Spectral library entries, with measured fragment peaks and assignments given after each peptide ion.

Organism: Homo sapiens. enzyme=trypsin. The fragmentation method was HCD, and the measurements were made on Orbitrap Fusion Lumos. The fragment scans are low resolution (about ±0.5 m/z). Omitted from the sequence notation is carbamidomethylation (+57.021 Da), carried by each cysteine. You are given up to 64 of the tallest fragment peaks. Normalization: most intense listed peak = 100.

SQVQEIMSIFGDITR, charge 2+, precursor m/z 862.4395
120.06 | 18 "immonium F"
129.13 | 21
131.07 | 20
147.07 | 83
149.09 | 20
185.14 | 19
187.08 | 18
203.10 | 30
216.04 | 73 "b2"
221.06 | 22
228.06 | 20
258.03 | 16 "y2-H2O"
279.08 | 38
286.08 | 26
315.13 | 33 "b3"
326.16 | 16
353.28 | 16
356.29 | 18
357.07 | 16
371.04 | 16
389.21 | 20 "y3"
443.22 | 22 "b4"
554.16 | 20 "b5-H2O"
561.18 | 32 "y5"
572.21 | 31 "b5"
612.28 | 16
657.33 | 21 "a6"
679.33 | 17
681.49 | 20
683.64 | 16
685.25 | 26 "b6"
690.82 | 15
692.01 | 17
692.88 | 16
694.26 | 16
708.33 | 74 "y6"
709.25 | 17 "y6 13C"
714.48 | 18
723.03 | 16
732.13 | 20
754.39 | 16
763.36 | 16
779.22 | 30
780.36 | 16
782.05 | 16
804.38 | 17 "y7-NH3"
808.24 | 16
812.48 | 23
813.38 | 16
821.45 | 29 "y7"
822.41 | 17 "y7 13C"
844.45 | 26
908.36 | 68 "y8"
909.27 | 31 "y8 13C"
910.12 | 16
1039.34 | 100 "y9"
1040.37 | 53 "y9 13C"
1041.44 | 15
1043.55 | 24
1152.42 | 47 "y10"
1153.42 | 27 "y10 13C"
1281.41 | 32 "y11"
1282.46 | 23 "y11 13C"
1409.57 | 19 "y12"
Match confidence: 99%

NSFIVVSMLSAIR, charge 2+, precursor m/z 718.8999
120.04 | 40 "immonium F"
146.99 | 16
163.06 | 6
174.00 | 9 "a2"
175.09 | 9 "y1"
202.06 | 18 "b2"
223.16 | 10
233.05 | 10
260.01 | 6
261.08 | 13
321.17 | 9 "a3"
331.10 | 20 "b3-H2O"
332.10 | 9
348.17 | 7
349.06 | 83 "b3"
350.03 | 11 "b3 13C"
359.15 | 8 "y3"
360.21 | 6
385.24 | 6
389.16 | 20 "y7 2+"
390.25 | 7
402.20 | 6
403.00 | 6
434.25 | 6 "a4"
445.21 | 8 "b4-NH3"
446.18 | 19 "y4"
447.17 | 9
462.16 | 26 "b4"
463.15 | 6 "b4 13C"
488.28 | 12 "y9 2+"
500.25 | 6
528.23 | 8
529.29 | 19
530.37 | 8
538.25 | 8
544.19 | 8 "b5-NH3"
559.24 | 17 "y5"
561.17 | 11 "b5"
562.24 | 6
629.25 | 7
670.22 | 7
688.37 | 6
690.30 | 19 "y6"
691.29 | 7 "y6 13C"
701.32 | 7
714.24 | 6
777.33 | 58 "y7"
778.32 | 24 "y7 13C"
779.36 | 7
803.32 | 16
874.25 | 10
876.35 | 77 "y8"
877.36 | 33 "y8 13C"
878.37 | 8 "b8"
964.44 | 7
975.40 | 100 "y9"
976.41 | 59 "y9 13C"
977.43 | 7
1057.32 | 6
1075.30 | 6
1088.46 | 43 "y10"
1089.49 | 29 "y10 13C"
1235.55 | 9 "y11"
1236.54 | 6 "y11 13C"
Match confidence: 99%